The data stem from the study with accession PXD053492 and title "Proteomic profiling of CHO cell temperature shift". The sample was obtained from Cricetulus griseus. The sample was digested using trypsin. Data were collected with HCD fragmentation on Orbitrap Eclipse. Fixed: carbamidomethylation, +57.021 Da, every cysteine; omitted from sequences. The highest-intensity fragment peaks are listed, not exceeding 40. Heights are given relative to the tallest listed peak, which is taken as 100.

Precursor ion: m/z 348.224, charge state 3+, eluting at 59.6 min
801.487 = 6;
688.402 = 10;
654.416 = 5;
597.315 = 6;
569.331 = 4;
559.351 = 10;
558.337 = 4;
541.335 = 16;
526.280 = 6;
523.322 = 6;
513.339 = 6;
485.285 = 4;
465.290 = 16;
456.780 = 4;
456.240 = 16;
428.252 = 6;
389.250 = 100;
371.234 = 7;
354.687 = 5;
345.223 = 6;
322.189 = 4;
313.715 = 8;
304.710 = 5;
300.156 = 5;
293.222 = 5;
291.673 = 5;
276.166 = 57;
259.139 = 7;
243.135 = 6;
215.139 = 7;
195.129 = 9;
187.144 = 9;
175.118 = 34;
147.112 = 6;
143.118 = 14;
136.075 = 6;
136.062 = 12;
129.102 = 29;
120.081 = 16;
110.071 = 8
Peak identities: 175.12 [y_1] | 187.14 [internal-IT-CO] | 195.13 [y_3++] | 215.14 [internal-IT] | 243.14 [internal-LE] | 259.14 [y_2-NH3] | 276.17 [y_2] | 300.16 [internal-LEG] | 371.23 [y_3-H2O] | 389.25 [y_3] | 428.25 [internal-KLEG] | 456.78 [y_8-NH3++] | 465.29 [y_8++] | 513.34 [a_5] | 523.32 [b_5-H2O] | 541.34 [b_5] | 559.35 [y_5] | 654.42 [b_6] | 688.40 [y_6] | 801.49 [y_7]
Possible peptides:
- IKLEGIITR | 99%
Elemental formula: C47H87N13O13
Monoisotopic mass: 1041.6546 Da
Bond coverage: 8 of 8
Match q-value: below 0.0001
Measured neutral mass: 1041.650 Da
Order not fixed by the main ion series: none